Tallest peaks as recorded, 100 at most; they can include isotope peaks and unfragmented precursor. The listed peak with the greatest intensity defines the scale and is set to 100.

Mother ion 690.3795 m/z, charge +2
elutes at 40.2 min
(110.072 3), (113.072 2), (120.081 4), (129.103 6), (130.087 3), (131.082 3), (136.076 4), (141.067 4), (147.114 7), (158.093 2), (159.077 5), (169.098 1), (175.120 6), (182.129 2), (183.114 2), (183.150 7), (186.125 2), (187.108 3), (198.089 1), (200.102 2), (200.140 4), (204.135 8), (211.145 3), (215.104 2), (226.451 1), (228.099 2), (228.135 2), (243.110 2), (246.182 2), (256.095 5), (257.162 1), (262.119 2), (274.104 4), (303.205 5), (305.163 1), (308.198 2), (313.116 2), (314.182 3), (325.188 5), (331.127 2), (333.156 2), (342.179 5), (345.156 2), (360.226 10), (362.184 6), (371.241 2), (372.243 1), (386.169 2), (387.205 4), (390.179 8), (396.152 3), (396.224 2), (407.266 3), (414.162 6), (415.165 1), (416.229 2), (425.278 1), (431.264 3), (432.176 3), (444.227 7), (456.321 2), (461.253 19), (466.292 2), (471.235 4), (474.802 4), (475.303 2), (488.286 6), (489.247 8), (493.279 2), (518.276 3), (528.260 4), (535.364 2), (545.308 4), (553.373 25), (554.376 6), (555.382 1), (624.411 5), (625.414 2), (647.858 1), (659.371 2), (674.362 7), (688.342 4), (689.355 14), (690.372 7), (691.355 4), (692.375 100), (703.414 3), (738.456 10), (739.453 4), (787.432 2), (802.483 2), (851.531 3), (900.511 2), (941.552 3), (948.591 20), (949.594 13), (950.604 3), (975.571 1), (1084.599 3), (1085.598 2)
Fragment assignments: y1 (147.114) | y2 (246.182) | y4 (456.321) | y5 (553.373) | y6 (624.411) | y7 (738.456) | y8 (851.531) | y9 (948.591) | y9++ (474.802) | b2 (159.077) | b3 (274.104) | b4 (331.127) | b5 (432.176) | y1-H2O (129.103) | y1-NH3 (130.087) | y9-NH3++ (466.292) | b2-H2O (141.067) | b3-H2O (256.095) | b4-H2O (313.116) | b5-H2O (414.162) | a2 (131.082) | internal PPL (308.198) | internal PIN (325.188) | internal PINA (396.224) | internal PPLV (407.266) | internal PINAP (493.279) | b5-H2O isotope (415.165) | y9++ isotope (475.303) | y5 isotope (554.376) | y5 2nd isotope (555.382) | y6 isotope (625.414) | y7 isotope (739.453) | y9 isotope (949.594) | y9 2nd isotope (950.604)
Peptide matches:
1. GTDGTPINAPPLVK, firm, 99%
PTMs: none | Calculated monoisotopic mass: 1378.7456 Da | Mass error: -0.9 ppm | Intensity explained: 33% | Bond coverage: 11 of 13 | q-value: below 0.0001 | Measured neutral mass: 1378.744 Da | Order not shown by the fragments: G1-T2, P11-L12

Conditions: Proteolytic enzyme: trypsin. Fragmented by HCD.